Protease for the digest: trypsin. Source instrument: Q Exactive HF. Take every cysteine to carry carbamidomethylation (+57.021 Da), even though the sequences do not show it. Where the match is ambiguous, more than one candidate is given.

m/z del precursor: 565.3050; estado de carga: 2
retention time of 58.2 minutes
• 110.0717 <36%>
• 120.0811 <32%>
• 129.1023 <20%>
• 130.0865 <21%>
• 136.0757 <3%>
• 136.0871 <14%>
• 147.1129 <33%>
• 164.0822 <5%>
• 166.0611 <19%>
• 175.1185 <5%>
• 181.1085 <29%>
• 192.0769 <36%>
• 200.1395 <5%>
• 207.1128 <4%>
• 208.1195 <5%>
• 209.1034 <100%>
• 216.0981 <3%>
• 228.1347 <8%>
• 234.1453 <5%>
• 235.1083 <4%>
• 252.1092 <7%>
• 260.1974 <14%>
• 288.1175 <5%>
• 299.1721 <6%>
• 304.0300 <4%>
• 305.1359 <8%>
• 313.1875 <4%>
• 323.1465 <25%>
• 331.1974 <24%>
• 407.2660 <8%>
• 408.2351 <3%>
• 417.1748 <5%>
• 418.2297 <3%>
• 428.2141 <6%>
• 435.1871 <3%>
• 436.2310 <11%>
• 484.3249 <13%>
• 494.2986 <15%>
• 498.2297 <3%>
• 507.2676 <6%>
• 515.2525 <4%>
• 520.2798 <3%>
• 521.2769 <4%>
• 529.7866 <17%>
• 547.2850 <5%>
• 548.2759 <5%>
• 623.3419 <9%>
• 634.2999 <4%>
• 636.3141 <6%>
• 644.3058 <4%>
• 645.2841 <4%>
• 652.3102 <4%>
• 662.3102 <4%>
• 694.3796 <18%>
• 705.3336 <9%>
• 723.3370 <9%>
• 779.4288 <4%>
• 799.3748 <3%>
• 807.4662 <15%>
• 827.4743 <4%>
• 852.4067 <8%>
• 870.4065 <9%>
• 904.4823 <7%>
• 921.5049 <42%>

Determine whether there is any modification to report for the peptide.
Nope.

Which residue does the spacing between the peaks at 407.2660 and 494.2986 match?
Spacing 87.0326 -> serine (S), residue mass 87.0320.

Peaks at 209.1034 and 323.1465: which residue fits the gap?
The difference is 114.0431, which corresponds to asparagine (N), residue mass 114.0429.

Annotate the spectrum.
147.1129 y1 +K, 260.1974 y2 +I, 407.2660 y3 +F, 494.2986 y4 +S, 623.3419 y5 +E, 694.3796 y6 +A, 807.4662 y7 +L, 921.5049 y8 +N, 529.7866 y9^2 +H, 209.1034 b2 +AH, 323.1465 b3 +N, 436.2310 b4 +L, 507.2676 b5 +A, 636.3141 b6 +E, 723.3370 b7 +S, 870.4065 b8 +F, 129.1023 y1-H2O, 130.0865 y1-NH3, 904.4823 y8-NH3, 521.2769 y9-NH3^2, 305.1359 b3-H2O, 705.3336 b7-H2O, 852.4067 b8-H2O, 181.1085 a2, 408.2351 a4, 200.1395 internal NL-CO, 207.1128 internal SF-CO, 228.1347 internal NL, 235.1083 internal SF, 252.1092 internal HN, 288.1175 internal AES, 299.1721 internal NLA, 428.2141 internal NLAE, 435.1871 internal AESF, 110.0717 imm(H), 120.0811 imm(F)

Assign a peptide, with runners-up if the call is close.
* AHNLAESFIK - 0.99